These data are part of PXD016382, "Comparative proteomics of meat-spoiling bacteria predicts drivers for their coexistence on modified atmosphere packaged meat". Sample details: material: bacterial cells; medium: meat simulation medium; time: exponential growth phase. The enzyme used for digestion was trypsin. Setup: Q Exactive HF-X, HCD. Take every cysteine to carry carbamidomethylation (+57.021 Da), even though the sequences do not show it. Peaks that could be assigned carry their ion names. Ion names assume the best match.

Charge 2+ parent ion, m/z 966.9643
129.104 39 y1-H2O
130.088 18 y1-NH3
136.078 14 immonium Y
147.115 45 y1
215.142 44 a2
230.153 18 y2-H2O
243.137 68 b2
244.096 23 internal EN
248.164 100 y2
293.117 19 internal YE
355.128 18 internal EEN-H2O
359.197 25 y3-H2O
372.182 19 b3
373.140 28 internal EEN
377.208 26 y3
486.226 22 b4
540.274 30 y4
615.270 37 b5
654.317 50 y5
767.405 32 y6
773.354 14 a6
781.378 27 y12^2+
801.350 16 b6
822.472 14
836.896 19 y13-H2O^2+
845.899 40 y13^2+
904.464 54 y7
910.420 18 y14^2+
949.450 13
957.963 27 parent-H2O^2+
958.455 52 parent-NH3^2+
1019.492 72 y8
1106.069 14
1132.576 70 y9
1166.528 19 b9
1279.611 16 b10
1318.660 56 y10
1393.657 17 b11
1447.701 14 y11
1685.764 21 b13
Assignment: LEENEWLDHLNYETK, probability 99%
Modifications: none; Monoisotopic mass: 1931.8901 Da; Intensity explained: 97%; Cleavages seen: 14 of 14; From protein: Dihydroxyacetone kinase subunit DhaK (dhaK, A0AAW9KC19)